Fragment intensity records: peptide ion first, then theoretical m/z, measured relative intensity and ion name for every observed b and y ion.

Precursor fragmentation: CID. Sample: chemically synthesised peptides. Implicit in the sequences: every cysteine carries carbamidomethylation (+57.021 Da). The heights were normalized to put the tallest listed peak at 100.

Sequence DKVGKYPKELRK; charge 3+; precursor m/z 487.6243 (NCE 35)
-----
* 147.113 | 1 y1
* 152.111 | 1 y2++
* 172.102 | 1 b3++
* 244.129 | 9 b2
* 264.661 | 1 b5++
* 273.174 | 1 y4++
* 303.214 | 1 y2
* 337.221 | 2 y5++
* 343.198 | 10 b3
* 346.192 | 1 b6++
* 385.748 | 9 y6++
* 394.719 | 1 b7++
* 400.219 | 1 b4
* 416.298 | 7 y3
* 458.766 | 3 b8++
* 467.279 | 8 y7++
* 523.287 | 4 b9++
* 528.314 | 3 b5
* 531.327 | 3 y8++
* 545.341 | 29 y4
* 559.838 | 57 y9++
* 579.830 | 1 b10++
* 609.372 | 100 y10++
* 657.880 | 14 b11++
* 673.419 | 7 y11++
* 673.436 | 7 y5
* 691.377 | 2 b6
* 770.488 | 11 y6
* 788.430 | 1 b7
* 916.525 | 1 b8
* 933.552 | 4 y7
* 1045.568 | 1 b9
* 1061.647 | 1 y8
* 1118.668 | 1 y9
* 1158.652 | 1 b10
-----

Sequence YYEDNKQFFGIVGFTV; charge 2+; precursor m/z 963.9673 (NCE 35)
-----
* 327.134 | 4 b2
* 366.202 | 5 y3
* 423.224 | 9 y4
* 456.177 | 5 b3
* 522.292 | 52 y5
* 571.203 | 6 b4
* 618.272 | 3 b9++
* 635.376 | 6 y6
* 646.783 | 2 b10++
* 685.246 | 11 b5
* 692.398 | 33 y7
* 703.325 | 13 b11++
* 736.383 | 3 y13++
* 752.859 | 3 b12++
* 781.370 | 29 b13++
* 800.904 | 14 y14++
* 813.341 | 16 b6
* 839.466 | 44 y8
* 882.436 | 47 y15++
* 905.428 | 57 b15++
* 941.400 | 27 b7
* 986.535 | 14 y9
* 1088.468 | 47 b8
* 1114.593 | 12 y10
* 1235.537 | 72 b9
* 1242.688 | 9 y11
* 1292.558 | 15 b10
* 1356.731 | 11 y12
* 1405.642 | 100 b11
* 1471.758 | 8 y13
* 1504.711 | 89 b12
* 1561.732 | 10 b13
* 1600.801 | 4 y14
* 1708.801 | 5 b14
* 1763.864 | 1 y15
* 1809.848 | 1 b15
-----

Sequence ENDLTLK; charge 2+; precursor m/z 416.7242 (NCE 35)
-----
* 147.113 | 8 y1
* 244.093 | 1 b2
* 260.197 | 25 y2
* 295.181 | 1 y5++
* 352.203 | 1 y6++
* 359.120 | 1 b3
* 361.245 | 100 y3
* 472.204 | 1 b4
* 474.329 | 7 y4
* 573.251 | 1 b5
* 589.356 | 10 y5
* 686.336 | 1 b6
* 703.398 | 1 y6
-----

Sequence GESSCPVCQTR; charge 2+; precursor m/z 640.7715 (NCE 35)
-----
* 187.071 | 1 b2
* 274.103 | 2 b3
* 276.167 | 7 y2
* 332.166 | 1 y5++
* 361.135 | 1 b4
* 380.692 | 2 y6++
* 404.225 | 7 y3
* 460.707 | 11 y7++
* 504.223 | 10 y8++
* 521.166 | 17 b5
* 547.740 | 28 y9++
* 564.256 | 28 y4
* 612.261 | 1 y10++
* 618.219 | 3 b6
* 663.324 | 2 y5
* 717.287 | 10 b7
* 760.377 | 100 y6
* 877.318 | 4 b8
* 920.408 | 15 y7
* 1005.376 | 6 b9
* 1007.440 | 4 y8
* 1094.472 | 3 y9
* 1106.424 | 3 b10
-----

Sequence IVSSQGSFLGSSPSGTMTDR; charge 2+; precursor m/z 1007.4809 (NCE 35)
-----
* 387.224 | 1 b4
* 515.282 | 5 b5
* 522.234 | 4 y4
* 572.304 | 1 b6
* 623.282 | 4 y5
* 680.303 | 15 y6
* 806.404 | 11 b8
* 814.373 | 16 y16++
* 857.889 | 11 y17++
* 864.388 | 73 y8
* 901.405 | 50 y18++
* 919.488 | 30 b9
* 951.420 | 48 y9
* 976.510 | 9 b10
* 1038.452 | 20 y10
* 1063.542 | 16 b11
* 1095.474 | 100 y11
* 1150.574 | 19 b12
* 1208.558 | 68 y12
* 1355.626 | 18 y13
* 1391.680 | 1 b15
* 1499.679 | 29 y15
* 1623.768 | 2 b17
* 1627.738 | 4 y16
* 1714.770 | 3 y17
* 1724.816 | 7 b18
-----